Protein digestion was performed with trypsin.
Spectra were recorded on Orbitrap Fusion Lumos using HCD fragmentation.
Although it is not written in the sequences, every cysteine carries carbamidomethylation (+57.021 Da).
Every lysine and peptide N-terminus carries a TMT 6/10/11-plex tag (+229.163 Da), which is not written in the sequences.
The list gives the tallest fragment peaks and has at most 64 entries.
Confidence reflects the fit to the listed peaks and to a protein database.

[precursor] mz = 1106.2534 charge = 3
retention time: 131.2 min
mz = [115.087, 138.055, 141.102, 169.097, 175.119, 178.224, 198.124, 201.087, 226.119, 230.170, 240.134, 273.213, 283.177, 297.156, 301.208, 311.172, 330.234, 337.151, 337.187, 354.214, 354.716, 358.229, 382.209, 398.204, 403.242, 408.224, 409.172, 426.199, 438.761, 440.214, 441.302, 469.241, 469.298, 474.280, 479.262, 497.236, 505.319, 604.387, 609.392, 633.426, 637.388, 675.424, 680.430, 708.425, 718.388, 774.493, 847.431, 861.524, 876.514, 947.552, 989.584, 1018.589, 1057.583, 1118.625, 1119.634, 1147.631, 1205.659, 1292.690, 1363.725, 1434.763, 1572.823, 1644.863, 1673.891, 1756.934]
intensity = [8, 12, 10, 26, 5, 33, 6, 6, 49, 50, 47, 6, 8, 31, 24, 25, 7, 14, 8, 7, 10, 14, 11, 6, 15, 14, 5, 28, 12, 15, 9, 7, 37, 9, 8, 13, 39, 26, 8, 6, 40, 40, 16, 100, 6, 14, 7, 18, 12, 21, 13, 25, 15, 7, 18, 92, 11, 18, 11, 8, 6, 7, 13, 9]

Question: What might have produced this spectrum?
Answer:
- APAPAAPAAAEPQAEAPAAAASSEQSVAVKE - secure

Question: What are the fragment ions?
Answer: y2 505.319 | y3 604.387 | y4 675.424 | y5 774.493 | y6 861.524 | y7 989.584 | y8 1118.625 | y9 1205.659 | y10 1292.690 | y11 1363.725 | y12 1434.763 | y15 1673.891 | b1 301.208 | b3 469.298 | b5 637.388 | b6 708.425 | b8 876.514 | b9 947.552 | b10 1018.589 | b11 1147.631 | b15 1572.823 | a1 273.213 | a3 441.302 | a5 609.392 | a6 680.430 | a11 1119.634 | int(PA-28) 141.102 | int(PA) 169.097 | int(PQ-28) 198.124 | int(AE) 201.087 | int(PQ) 226.119 | int(APA) 240.134 | int(PQA) 297.156 | int(APAA) 311.172 | int(PAPA) 337.187 | int(PAAAA) 382.209 | int(PAPAA) 408.224 | int(AEPQ) 426.199 | int(PAAAE) 440.214 | int(PAAAAS) 469.241 | int(PAAPAA) 479.262 | int(PQAEA) 497.236 | cleaved tag 230.170

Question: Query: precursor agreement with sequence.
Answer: Theory gives m/z 1106.2524; the error is then +0.9 ppm.